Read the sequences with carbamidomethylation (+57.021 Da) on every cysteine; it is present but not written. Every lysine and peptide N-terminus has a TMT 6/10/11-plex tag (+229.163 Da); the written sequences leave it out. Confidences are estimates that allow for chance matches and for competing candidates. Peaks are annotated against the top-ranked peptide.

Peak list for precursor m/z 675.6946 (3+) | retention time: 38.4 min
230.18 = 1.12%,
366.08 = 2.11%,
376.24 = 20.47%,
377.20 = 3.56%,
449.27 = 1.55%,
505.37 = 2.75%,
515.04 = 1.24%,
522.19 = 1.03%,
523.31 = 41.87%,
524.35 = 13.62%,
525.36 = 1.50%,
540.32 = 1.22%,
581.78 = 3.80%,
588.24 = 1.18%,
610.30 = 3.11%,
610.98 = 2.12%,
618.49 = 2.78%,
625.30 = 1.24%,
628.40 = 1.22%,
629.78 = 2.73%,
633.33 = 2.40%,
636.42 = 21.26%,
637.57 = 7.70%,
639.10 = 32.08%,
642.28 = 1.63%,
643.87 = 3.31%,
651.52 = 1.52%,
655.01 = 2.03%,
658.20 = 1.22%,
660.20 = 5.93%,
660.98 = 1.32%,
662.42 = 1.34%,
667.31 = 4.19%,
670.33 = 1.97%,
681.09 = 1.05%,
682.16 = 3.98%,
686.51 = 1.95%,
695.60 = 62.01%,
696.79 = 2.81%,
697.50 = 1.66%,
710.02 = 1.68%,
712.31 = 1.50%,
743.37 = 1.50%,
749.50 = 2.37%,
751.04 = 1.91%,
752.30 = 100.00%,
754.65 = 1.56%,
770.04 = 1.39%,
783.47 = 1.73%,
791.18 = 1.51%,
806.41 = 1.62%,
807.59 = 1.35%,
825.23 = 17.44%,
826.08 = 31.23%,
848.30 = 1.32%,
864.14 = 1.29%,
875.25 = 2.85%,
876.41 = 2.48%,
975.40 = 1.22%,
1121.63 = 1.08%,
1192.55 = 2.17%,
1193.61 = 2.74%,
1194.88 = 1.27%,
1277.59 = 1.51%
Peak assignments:
376.24,y1+
523.31,y2+
636.42,y3+
749.50,y4+
875.25,b5+
581.78,b8++
610.30,b9++
639.10,b10++
695.60,b11++
752.30,b12++
505.37,y2-H2O+
618.49,y3-H2O+
629.78,b10-H2O++
825.23,b13++ or y13-H2O++
377.20,y1+ M+1
524.35,y2+ M+1
637.57,y3+ M+1
Best match: EQDSWSEAGGILFK
Probability correct: 99%
Runners-up: none found
Precursor mass error: -0.0 ppm | Share of listed intensity explained: 75% | Protein: Chromatin assembly factor 1 subunit A (CHAF1A, Q13111) | Residues: 221-234

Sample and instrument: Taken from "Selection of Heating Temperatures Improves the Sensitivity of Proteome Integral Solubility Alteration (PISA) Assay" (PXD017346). Sample from Homo sapiens. The digesting enzyme was trypsin. Instrument = Orbitrap Fusion; fragmentation = CID. The fragment scans are low resolution (about ±0.5 m/z).